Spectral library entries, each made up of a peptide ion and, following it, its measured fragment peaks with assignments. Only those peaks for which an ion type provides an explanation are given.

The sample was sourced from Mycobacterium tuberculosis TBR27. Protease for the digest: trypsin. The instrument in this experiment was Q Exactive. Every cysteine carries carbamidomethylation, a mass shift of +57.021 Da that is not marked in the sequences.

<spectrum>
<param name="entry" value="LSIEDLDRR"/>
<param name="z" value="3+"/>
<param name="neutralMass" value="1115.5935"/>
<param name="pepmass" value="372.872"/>
<msms>
<ion mz="158.092" intensity="5" annotation="y1-NH3"/>
<ion mz="166.114" intensity="34" annotation="y2 2+"/>
<ion mz="173.128" intensity="79" annotation="a2"/>
<ion mz="175.119" intensity="48" annotation="y1"/>
<ion mz="201.123" intensity="25" annotation="b2"/>
<ion mz="215.139" intensity="7" annotation="IE-CO internal"/>
<ion mz="243.134" intensity="4" annotation="IE internal"/>
<ion mz="245.077" intensity="5" annotation="ED internal"/>
<ion mz="271.655" intensity="4" annotation="y4-NH3 2+"/>
<ion mz="280.169" intensity="51" annotation="y4 2+"/>
<ion mz="313.208" intensity="11" annotation="y2-H2O"/>
<ion mz="314.192" intensity="9" annotation="y2-NH3"/>
<ion mz="331.220" intensity="37" annotation="y2"/>
<ion mz="337.683" intensity="17" annotation="y5 2+"/>
<ion mz="358.161" intensity="4" annotation="IED internal"/>
<ion mz="393.198" intensity="9" annotation="y6-H2O 2+"/>
<ion mz="402.203" intensity="20" annotation="y6 2+"/>
<ion mz="429.220" intensity="8" annotation="y3-NH3"/>
<ion mz="458.745" intensity="43" annotation="y7 2+"/>
<ion mz="473.187" intensity="5" annotation="EDLD internal"/>
<ion mz="493.255" intensity="8" annotation="y8-H2O 2+"/>
<ion mz="502.261" intensity="100" annotation="y8 2+"/>
<ion mz="542.305" intensity="4" annotation="y4-NH3"/>
<ion mz="559.328" intensity="4" annotation="y4"/>
<ion mz="657.332" intensity="9" annotation="y5-NH3"/>
<ion mz="785.388" intensity="5" annotation="y6-H2O"/>
</msms>
</spectrum>
Reliability: almost certain

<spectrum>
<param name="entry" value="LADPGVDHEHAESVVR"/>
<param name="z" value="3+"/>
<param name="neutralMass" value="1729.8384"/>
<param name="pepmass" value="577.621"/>
<msms>
<ion mz="155.081" intensity="3" annotation="PG internal"/>
<ion mz="157.133" intensity="28" annotation="a2"/>
<ion mz="175.119" intensity="14" annotation="y1"/>
<ion mz="185.129" intensity="22" annotation="b2"/>
<ion mz="300.155" intensity="7" annotation="b3"/>
<ion mz="369.176" intensity="4" annotation="DPGV internal"/>
<ion mz="460.290" intensity="7" annotation="y4"/>
<ion mz="477.902" intensity="17" annotation="y13 3+"/>
<ion mz="478.237" intensity="23" annotation="y13 3+ iso1"/>
<ion mz="532.267" intensity="17" annotation="y9 2+"/>
<ion mz="589.782" intensity="5" annotation="y10 2+"/>
<ion mz="590.288" intensity="6" annotation="y10 2+ iso1"/>
<ion mz="635.273" intensity="8" annotation="PGVDHE internal"/>
<ion mz="660.364" intensity="8" annotation="y6"/>
<ion mz="667.820" intensity="14" annotation="y12 2+"/>
<ion mz="707.346" intensity="8" annotation="y13-H2O 2+"/>
<ion mz="707.847" intensity="16" annotation="y13-NH3 2+"/>
<ion mz="716.351" intensity="100" annotation="y13 2+"/>
<ion mz="797.429" intensity="16" annotation="y7"/>
<ion mz="926.473" intensity="7" annotation="y8"/>
</msms>
</spectrum>
Reliability: almost certain